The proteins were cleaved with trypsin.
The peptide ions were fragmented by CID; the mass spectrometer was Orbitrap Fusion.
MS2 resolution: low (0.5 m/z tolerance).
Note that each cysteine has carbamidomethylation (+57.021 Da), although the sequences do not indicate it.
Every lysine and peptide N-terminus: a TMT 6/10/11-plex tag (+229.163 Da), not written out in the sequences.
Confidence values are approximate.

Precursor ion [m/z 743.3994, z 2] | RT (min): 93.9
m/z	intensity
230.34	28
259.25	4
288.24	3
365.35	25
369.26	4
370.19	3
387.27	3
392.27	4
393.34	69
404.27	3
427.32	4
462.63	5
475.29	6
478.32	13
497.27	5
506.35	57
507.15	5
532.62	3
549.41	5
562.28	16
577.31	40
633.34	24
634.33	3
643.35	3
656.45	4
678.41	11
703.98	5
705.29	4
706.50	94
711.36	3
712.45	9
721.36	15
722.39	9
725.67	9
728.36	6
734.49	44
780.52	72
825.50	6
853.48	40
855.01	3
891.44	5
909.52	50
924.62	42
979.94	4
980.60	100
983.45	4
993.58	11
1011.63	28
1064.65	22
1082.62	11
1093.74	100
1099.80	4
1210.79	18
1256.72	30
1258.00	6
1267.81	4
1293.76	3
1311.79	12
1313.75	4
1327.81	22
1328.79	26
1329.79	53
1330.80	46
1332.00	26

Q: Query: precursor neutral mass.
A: 1484.784 Da, which is the difference m/z − 1.00728 multiplied by 2.

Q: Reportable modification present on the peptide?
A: No, nothing to report.

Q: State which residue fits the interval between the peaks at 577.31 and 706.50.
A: The distance between the peaks is 129.19, which fits the residue mass of glutamate (E), 129.04.

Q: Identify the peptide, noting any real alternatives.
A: YLAEFASAQTR
ID confidence: 99%

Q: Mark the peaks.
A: 404.27 y_3, 475.29 y_4, 562.28 y_5, 633.34 y_6, 780.52 y_7, 909.52 y_8, 980.60 y_9, 1093.74 y_10, 393.34 b_1, 506.35 b_2, 577.31 b_3, 706.50 b_4, 853.48 b_5, 924.62 b_6, 1011.63 b_7, 1082.62 b_8, 1210.79 b_9, 1311.79 b_10, 259.25 y_2-NH3, 387.27 y_3-NH3, 891.44 y_8-H2O, 993.58 b_7-H2O, 1064.65 b_8-H2O, 1293.76 b_10-H2O, 365.35 a_1, 478.32 a_2, 549.41 a_3, 678.41 a_4, 825.50 a_5, 734.49 prec-H2O^2+, 507.15 b_2 M+1, 634.33 y_6 M+1